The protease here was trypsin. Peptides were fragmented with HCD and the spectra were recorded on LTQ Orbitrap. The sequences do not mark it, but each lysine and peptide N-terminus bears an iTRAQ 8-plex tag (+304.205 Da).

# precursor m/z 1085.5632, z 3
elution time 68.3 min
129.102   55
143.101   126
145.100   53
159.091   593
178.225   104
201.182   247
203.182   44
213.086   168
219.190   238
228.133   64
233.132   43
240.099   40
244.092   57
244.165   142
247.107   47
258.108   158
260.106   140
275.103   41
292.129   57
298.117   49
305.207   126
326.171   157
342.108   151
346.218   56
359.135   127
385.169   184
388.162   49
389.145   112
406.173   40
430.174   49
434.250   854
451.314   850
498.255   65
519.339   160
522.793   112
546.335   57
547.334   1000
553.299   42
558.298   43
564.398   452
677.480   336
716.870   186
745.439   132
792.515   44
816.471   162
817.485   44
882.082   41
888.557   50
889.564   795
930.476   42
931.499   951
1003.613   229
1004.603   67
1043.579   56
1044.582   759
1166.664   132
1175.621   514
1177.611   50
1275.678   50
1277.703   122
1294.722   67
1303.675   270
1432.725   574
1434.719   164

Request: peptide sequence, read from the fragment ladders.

With a charge of 3+, the precursor at m/z 1085.5632 amounts to 3253.668 Da as a neutral molecule.

y ladder (C-terminus first), start = water + proton (19.018):
y1 451.314: +432.296 = K(+304.21)
y2 564.398: +113.084 = L/I
y3 677.480: +113.082 = L/I
y4 792.515: +115.035 = D
y5 889.564: +97.049 = P
y6 1003.613: +114.049 = N
y7 1166.664: +163.051 = Y
y8 1294.722: +128.058 = Q
Remaining mass between the last y ion and MH+: 1959.95 = a gap (residues unknown)

Series: b; read from: N-terminus; start: a proton (1.007):
b1 434.250: +433.243 = E with the terminal +304.21
b2 547.334: +113.084 = L/I
b4 745.439: +198.105 = possibly P + T
b5 816.471: +71.032 = A
b6 931.499: +115.028 = D
b7 1044.582: +113.083 = L/I
b8 1175.621: +131.039 = M
b9 1303.675: +128.054 = Q
b10 1432.725: +129.050 = E

Given the precursor mass, the b ion at 1432.725 and the y ion at 1294.722 break bonds that are 528.24 apart: a gap (residues unknown)

Putting the steps together: EL[gap 198.105]ADLMQE[gap 528.24]QYNPDLLK. This is not a full sequence. Any L could be I.

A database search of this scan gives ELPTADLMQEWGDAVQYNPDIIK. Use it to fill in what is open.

- PT: calculated 198.100, observed 198.105
- WGDAV: calculated 528.233, observed 528.24
Its calculated mass is 3253.679 Da, and the precursor gives 3253.668.

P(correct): 99%
Peak labels: y1 = 451.314 | y2 = 564.398 | y3 = 677.480 | y4 = 792.515 | y5 = 889.564 | y6 = 1003.613 | y7 = 1166.664 | y8 = 1294.722 | b1 = 434.250 | b2 = 547.334 | b4 = 745.439 | b5 = 816.471 | b6 = 931.499 | b7 = 1044.582 | b8 = 1175.621 | b9 = 1303.675 | b10 = 1432.725 | y8-NH3 = 1277.703 | a2 = 519.339 | a9 = 1275.678 | int. PD = 213.086 | int. VQ = 228.133 | int. GDA = 244.092 | int. QE = 258.108 | int. MQ = 260.106 | int. QY = 292.129 | int. PDI = 326.171 | int. WGD = 359.135 | int. PTAD = 385.169 | int. MQE = 389.145 | int. QYN = 406.173 | int. PTADL = 498.255 | Imm-W = 159.091